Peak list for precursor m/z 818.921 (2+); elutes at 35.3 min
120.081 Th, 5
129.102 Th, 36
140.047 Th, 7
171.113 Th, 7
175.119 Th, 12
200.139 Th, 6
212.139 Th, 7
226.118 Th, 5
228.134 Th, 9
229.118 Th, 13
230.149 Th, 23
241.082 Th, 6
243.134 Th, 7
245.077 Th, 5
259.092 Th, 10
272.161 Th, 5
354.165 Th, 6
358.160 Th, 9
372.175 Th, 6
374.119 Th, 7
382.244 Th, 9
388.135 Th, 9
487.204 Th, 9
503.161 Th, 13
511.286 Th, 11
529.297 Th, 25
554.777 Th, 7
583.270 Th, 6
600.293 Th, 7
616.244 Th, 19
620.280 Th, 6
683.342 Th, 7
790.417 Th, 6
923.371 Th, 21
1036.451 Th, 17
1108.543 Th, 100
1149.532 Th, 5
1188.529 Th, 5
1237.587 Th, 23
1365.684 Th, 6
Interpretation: GLTKEPC(cam)EFTVVTR - 90%
PTMs: carbamidomethylation on C7
Molecular formula: C71H117N19O23S
Explained intensity: 50%
Bonds covered: 6 of 13
Measured neutral mass: 1635.827 Da
Assigned peaks: 175.119 (y1), 1108.543 (y9), 554.777 (y9++), 1237.587 (y10), 1365.684 (y11), 683.342 (y11++), 790.417 (y13++), 171.113 (b2), 272.161 (b3), 529.297 (b5), 382.244 (b4-H2O), 511.286 (b5-H2O), 212.139 (int. TK-H2O), 230.149 (int. TK), 120.081 (Imm-F)

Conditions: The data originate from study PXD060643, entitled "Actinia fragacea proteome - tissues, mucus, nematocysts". Source species: Actinia fragacea. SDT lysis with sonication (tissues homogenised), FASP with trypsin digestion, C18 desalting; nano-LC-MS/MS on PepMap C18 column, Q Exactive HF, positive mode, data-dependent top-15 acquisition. Conditions of this sample: extract: SDT buffer protein extract, trypsin digest. Proteins were cut into peptides with trypsin. Mass spectrometer used: Q Exactive HF.